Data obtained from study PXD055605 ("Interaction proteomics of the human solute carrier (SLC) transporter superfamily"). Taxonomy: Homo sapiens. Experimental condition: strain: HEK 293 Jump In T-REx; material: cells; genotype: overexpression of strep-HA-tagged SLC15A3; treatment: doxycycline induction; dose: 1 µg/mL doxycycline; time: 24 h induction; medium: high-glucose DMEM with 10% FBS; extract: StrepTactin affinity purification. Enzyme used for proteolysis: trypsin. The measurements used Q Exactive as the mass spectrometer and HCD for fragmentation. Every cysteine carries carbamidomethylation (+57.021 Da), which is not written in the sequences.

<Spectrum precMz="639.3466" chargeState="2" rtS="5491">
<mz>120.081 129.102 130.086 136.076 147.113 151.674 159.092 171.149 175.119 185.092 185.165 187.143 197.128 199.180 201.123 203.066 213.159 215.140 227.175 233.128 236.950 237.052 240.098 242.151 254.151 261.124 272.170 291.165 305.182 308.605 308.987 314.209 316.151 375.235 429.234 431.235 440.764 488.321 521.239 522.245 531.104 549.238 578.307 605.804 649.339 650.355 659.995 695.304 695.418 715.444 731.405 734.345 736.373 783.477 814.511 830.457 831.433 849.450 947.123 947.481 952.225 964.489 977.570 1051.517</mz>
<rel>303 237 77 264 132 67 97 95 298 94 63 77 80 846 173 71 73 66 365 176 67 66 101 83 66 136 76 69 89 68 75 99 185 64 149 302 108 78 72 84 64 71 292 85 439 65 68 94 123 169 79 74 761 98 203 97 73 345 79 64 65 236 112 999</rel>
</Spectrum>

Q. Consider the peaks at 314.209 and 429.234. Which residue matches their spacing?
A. The spacing of 115.025 matches aspartate (D), whose residue mass is 115.027.

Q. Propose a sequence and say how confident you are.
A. LLSDLSAFGGAAR (0.99)

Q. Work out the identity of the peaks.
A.
y1 +R: 175.119
y5: 431.235
y6 +F: 578.307
y7 +A: 649.339
y8 +S: 736.373
y9 +L: 849.450
y10 +D: 964.489
y11 +S: 1051.517
b2 +LL: 227.175
b3 +S: 314.209
b4 +D: 429.234
y9-H2O: 831.433
a2: 199.180
int LS: 201.123
int SD: 203.066
int LSD: 316.151
imm(F): 120.081

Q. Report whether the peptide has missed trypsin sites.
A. No site was missed.

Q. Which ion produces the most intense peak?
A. m/z 1051.517 corresponds to y11, i.e. the last 11 residues (SDLSAFGGAAR), charge 1+.

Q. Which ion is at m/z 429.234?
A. It is b4 at m/z 429.234: the first 4 residues (LLSD), charge 1+.